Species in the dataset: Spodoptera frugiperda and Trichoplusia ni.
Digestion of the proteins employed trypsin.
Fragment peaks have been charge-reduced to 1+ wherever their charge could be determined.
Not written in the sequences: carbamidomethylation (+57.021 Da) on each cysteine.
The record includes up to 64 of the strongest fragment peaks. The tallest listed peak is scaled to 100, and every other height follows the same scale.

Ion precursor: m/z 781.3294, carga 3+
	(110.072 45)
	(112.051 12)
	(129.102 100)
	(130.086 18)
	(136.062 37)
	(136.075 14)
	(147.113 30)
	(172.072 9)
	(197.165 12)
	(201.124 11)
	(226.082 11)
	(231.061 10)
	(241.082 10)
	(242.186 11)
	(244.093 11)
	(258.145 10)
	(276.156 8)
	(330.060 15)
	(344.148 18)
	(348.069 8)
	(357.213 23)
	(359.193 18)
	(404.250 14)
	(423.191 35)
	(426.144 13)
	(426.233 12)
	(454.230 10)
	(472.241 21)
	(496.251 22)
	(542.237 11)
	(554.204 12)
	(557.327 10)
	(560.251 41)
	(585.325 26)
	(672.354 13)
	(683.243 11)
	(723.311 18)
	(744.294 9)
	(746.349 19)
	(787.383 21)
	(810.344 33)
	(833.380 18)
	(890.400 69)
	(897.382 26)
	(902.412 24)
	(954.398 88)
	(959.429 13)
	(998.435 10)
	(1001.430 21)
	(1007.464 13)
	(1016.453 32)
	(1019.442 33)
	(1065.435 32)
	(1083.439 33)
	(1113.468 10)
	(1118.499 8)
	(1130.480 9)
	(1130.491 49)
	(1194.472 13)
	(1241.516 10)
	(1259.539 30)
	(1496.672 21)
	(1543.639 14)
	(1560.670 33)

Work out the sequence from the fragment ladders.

For the precursor at m/z 781.3294 in charge state 3+, the neutral mass is 2340.966 Da.

y series, C-terminal residue first, counted from water plus a proton (19.018):
y1 147.113: +128.095 = K
y2 276.156: +129.043 = E
y3 423.191: +147.035 = M(+15.99)
y4 560.251: +137.060 = H
y5 723.311: +163.060 = Y
y6 810.344: +87.033 = S
y7 897.382: +87.038 = S
y8 954.398: +57.016 = G
y9 1083.439: +129.041 = E
Remaining mass between the last y ion and MH+: 1258.53 = a gap of unknown composition

With a proton (1.007) as the starting point, the b ladder from the N-terminus reads:
b2 242.186: +241.179 = a gap, perhaps K + L/I
b3 357.213: +115.027 = D
b4 472.241: +115.028 = D
b5 585.325: +113.084 = L/I
b6 672.354: +87.029 = S
b7 787.383: +115.029 = D
b8 902.412: +115.029 = D
b9 959.429: +57.017 = G
b10 1016.453: +57.024 = G
b11 1130.491: +114.038 = N
b12 1259.539: +129.048 = E

What the steps support is <241.179>DDLSDDGGNEEGSSYHM[+15.9949]EK; they leave the rest open. L is written for L/I.

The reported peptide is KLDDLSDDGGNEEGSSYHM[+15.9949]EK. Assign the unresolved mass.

241.179 Da is KL, whose residues add up to 241.179.
Total: 2340.965 Da calculated, 2340.966 Da from the precursor.

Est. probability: 99%
Fragment assignments:
immonium H 110.072
y1-H2O 129.102
y1-NH3 130.086
immonium Y 136.075
y1 147.113
GN internal 172.072
LS internal 201.124
NE-H2O internal 226.082
DD internal 231.061
b2 242.186
NE internal 244.093
y2-H2O 258.145
y2 276.156
LDD internal 344.148
b3 357.213
y3-CH4SO 359.193
y3 423.191
b4-H2O 454.230
b4 472.241
y4-CH4SO 496.251
y4-H2O 542.237
a5 557.327
y4 560.251
b5 585.325
b6 672.354
y5 723.311
y6-CH4SO 746.349
b7 787.383
y6 810.344
y7-CH4SO 833.380
y8-CH4SO 890.400
y7 897.382
b8 902.412
y8 954.398
b9 959.429
b10-H2O 998.435
b10 1016.453
y9-CH4SO 1019.442
y9-H2O 1065.435
y9 1083.439
b11-NH3 1113.468
b11 1130.491
y10-H2O 1194.472
b12 1259.539